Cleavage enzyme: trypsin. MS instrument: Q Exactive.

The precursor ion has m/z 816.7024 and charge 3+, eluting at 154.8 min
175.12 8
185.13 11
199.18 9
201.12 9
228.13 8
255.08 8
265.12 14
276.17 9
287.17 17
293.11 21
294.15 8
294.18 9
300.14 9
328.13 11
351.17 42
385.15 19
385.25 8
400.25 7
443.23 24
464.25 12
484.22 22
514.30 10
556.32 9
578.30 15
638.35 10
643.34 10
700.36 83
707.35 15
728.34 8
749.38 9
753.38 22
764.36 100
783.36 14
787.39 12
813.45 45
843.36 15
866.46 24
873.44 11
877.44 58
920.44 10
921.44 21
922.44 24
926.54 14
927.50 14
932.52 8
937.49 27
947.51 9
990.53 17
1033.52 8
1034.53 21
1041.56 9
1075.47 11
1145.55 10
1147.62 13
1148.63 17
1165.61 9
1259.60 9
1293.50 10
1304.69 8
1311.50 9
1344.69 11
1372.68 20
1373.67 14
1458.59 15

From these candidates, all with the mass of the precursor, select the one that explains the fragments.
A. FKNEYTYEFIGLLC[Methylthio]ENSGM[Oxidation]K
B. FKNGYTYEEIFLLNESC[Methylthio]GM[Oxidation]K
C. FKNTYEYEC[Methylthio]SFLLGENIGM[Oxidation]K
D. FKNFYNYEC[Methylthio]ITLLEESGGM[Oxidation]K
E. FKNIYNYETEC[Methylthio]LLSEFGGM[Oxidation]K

Option C.

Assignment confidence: 99%
Fragment annotation: 276.17 is b2, 287.17 is y3-CH4SO, 294.15 is y2, 351.17 is y3, 400.25 is y4-CH4SO, 464.25 is y4, 514.30 is y5-CH4SO, 578.30 is y5, 643.34 is y6-CH4SO, 700.36 is y7-CH4SO, 707.35 is y6, 764.36 is y7, 783.36 is b6, 813.45 is y8-CH4SO, 877.44 is y8, 990.53 is y9, 1075.47 is b8, 1293.50 is b10-H2O, 1311.50 is b10